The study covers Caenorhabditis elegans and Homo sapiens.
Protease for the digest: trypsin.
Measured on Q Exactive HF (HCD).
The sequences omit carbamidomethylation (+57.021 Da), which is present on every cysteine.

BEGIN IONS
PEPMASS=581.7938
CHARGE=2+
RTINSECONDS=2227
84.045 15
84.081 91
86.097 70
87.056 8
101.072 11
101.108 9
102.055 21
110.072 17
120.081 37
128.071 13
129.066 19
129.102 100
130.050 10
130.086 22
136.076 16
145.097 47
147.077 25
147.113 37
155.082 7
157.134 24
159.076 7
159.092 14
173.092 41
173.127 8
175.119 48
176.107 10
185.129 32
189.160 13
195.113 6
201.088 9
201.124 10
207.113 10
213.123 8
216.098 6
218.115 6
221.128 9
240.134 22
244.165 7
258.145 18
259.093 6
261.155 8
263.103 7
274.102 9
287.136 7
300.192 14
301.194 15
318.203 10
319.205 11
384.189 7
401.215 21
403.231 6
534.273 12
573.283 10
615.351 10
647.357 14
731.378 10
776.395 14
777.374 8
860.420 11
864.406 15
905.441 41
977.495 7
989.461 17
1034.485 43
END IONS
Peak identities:
  175.119 y1
  403.231 y3
  534.273 y4
  647.357 y5
  776.395 y6
  905.441 y7
  1034.485 y8
  258.145 b2
  287.136 y2-NH3
  240.134 b2-H2O
  101.108 a1
  573.283 p-NH3(2+)
  84.045 E-H2O immonium
  84.081 K-NH3 immonium
  86.097 L/I immonium
  102.055 E immonium
Best hit: KEEELMVER
Assignment confidence: 0.99
Runners-up: none close
Mods: none
Elemental formula: C48H83N13O18S
Theoretical neutral mass: 1161.5700 Da
Error: +2.6 ppm
Share of listed intensity explained: 36%
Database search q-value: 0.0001
Measured neutral mass: 1161.573 Da